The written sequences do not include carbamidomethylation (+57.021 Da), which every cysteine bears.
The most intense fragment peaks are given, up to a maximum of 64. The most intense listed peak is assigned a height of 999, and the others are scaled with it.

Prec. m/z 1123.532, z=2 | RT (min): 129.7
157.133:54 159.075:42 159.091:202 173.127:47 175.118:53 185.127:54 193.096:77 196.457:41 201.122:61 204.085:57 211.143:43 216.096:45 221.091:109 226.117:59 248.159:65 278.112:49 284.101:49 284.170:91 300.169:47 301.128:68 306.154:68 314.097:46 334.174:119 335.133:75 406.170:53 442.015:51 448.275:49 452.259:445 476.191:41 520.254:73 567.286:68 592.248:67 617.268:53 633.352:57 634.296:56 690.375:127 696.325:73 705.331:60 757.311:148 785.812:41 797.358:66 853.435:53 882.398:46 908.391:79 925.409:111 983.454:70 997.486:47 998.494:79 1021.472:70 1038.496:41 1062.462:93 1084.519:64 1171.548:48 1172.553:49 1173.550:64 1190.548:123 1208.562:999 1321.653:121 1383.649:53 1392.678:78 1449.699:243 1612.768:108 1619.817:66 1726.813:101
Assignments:
284.170: y2+ +HK
452.259: y4+ +PA
567.286: y5+ +D
696.325: y6+ +E
882.398: y7+ +W
983.454: y8+ +T
1208.562: y10+ +PQ
1321.653: y11+ +I
1392.678: y12+ +A
1449.699: y13+ +G
1612.768: y14+ +Y
1726.813: y15+ +N
221.091: b2+ +GY
334.174: b3+ +I
520.254: b4+ +W
634.296: b5+ +N
797.358: b6+ +Y
925.409: b8+ +GA
1038.496: b9+ +I
1190.548: y10-H2O+
617.268: b5-NH3+
908.391: b8-NH3+
1021.472: b9-NH3+
193.096: a2+
157.133: internal AI-CO
185.127: internal AI
211.143: internal IP
226.117: internal PQ
278.112: internal NY
300.169: internal IW
301.128: internal WN
306.154: internal PAH
335.133: internal NYG
406.170: internal NYGA
757.311: internal PQTWED
159.091: W immonium
Matches:
* GYIWNYGAIPQTWEDPAHK: very strong, 99%
Modified residues: none; Chemical formula: C106H144N26O29; Calculated monoisotopic mass: 2245.0593 Da; Share of listed intensity explained: 73%; Backbone bonds with an ion: 14 of 18; Protein match: inorganic diphosphatase (PPA1, A0A671XX14); Organism: Sparus aurata; Neutral mass: 2245.049 Da; Residues whose order the peaks leave open: G1-Y2, P10-Q11, P16-A17, H18-K19

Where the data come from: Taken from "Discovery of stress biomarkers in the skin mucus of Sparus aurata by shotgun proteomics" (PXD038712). Material from Sparus aurata was analysed. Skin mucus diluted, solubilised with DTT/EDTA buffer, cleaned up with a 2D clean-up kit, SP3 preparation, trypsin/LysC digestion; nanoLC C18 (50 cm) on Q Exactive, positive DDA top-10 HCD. Conditions of this sample: material: skin mucus; treatment: hypoxia. The peptides come from proteins digested with trypsin. Instrument: Q Exactive.